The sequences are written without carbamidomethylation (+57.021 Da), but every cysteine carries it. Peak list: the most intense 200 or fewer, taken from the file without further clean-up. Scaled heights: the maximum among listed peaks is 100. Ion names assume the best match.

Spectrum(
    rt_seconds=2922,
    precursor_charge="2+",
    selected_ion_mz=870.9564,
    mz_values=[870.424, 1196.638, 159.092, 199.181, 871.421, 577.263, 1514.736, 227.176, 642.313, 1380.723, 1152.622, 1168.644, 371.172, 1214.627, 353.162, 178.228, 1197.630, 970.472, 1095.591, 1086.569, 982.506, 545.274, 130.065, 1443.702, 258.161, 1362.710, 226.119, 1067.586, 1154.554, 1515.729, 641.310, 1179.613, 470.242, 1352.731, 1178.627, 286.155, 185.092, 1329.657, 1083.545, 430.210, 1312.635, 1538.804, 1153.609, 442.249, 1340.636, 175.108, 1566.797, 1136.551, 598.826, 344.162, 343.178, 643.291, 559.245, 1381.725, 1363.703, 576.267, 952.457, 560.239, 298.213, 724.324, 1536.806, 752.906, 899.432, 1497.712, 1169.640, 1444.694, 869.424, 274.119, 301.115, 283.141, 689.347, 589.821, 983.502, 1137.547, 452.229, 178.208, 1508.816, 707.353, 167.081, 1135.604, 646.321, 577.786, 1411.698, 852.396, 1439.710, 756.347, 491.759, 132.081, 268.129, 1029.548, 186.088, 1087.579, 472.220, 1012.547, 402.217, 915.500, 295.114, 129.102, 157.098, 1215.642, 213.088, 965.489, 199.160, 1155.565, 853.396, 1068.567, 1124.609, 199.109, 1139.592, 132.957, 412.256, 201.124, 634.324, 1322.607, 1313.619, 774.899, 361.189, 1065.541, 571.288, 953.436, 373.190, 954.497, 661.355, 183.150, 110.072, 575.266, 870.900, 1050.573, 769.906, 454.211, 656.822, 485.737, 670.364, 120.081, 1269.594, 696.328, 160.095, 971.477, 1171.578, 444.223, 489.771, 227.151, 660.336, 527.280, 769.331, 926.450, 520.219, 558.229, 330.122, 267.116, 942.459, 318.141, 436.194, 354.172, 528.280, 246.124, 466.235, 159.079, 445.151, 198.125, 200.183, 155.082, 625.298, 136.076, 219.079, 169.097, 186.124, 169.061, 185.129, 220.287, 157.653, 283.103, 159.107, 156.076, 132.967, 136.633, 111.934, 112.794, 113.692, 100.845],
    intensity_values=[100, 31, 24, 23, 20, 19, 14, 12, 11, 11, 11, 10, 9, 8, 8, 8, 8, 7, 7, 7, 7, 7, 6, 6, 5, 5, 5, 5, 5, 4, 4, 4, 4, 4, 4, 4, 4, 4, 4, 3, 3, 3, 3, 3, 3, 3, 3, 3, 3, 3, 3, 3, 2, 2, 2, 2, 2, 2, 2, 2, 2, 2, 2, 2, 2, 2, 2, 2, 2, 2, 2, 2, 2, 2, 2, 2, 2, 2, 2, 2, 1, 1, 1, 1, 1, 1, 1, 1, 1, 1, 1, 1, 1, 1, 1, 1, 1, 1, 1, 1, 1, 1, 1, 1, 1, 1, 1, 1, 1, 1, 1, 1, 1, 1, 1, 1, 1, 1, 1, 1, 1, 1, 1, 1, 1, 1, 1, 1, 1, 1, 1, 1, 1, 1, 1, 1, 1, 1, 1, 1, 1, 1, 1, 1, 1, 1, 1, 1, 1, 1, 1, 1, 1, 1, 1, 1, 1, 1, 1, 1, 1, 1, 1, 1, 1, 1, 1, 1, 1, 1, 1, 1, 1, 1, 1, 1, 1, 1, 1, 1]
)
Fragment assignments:
b11: 1196.64
immonium W: 159.09
a2: 199.18
y14: 1514.74
b2: 227.18
b13: 1380.72
a11: 1168.64
internal PSW: 371.17
y11: 1214.63
internal PSW-18: 353.16
b10: 1095.59
y10: 1086.57
b9: 982.51
y5: 545.27
y13: 1443.70
internal WV-28: 258.16
b13-18: 1362.71
y14 13C: 1515.73
b11-17: 1179.61
internal PSWV: 470.24
a13: 1352.73
b11-18: 1178.63
internal WV: 286.16
internal PS: 185.09
y12: 1329.66
y4-18: 430.21
y12-17: 1312.64
a14: 1538.80
y2: 175.11
b14: 1566.80
b11(2+): 598.83
y3-18: 343.18
b13 13C: 1381.73
b13-18 13C: 1363.70
b3: 298.21
y14-17: 1497.71
a11 13C: 1169.64
y13 13C: 1444.69
internal SW: 274.12
internal AND: 301.12
b11-18(2+): 589.82
b9 13C: 983.50
internal PS-18: 167.08
y6: 646.32
b9(2+): 491.76
y9: 1029.55
internal AN: 186.09
y10 13C: 1087.58
internal TPSW: 472.22
y8: 915.50
y2-18: 157.10
b9-17: 965.49
y10-18: 1068.57
internal TP: 199.11
b4: 412.26
b14-18(2+): 774.90
y3: 361.19
internal SWV: 373.19
y12-17(2+): 656.82
immonium W 13C: 160.10
b5: 527.28
internal SW-28: 246.12
a2 13C: 200.18
internal IA: 185.13
Proposed sequence: IIANDQGNRITPSWVG [secure]
Modified residues: none
Elemental formula: C76H121N23O24
Calculated monoisotopic mass: 1739.8955 Da
Error: +1.6 ppm
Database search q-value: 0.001

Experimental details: The study covers Hordeum vulgare subsp. vulgare and Komagataella phaffii. Digestion protocol: none (no protease). Which instrument and fragmentation? Orbitrap Fusion Lumos and HCD.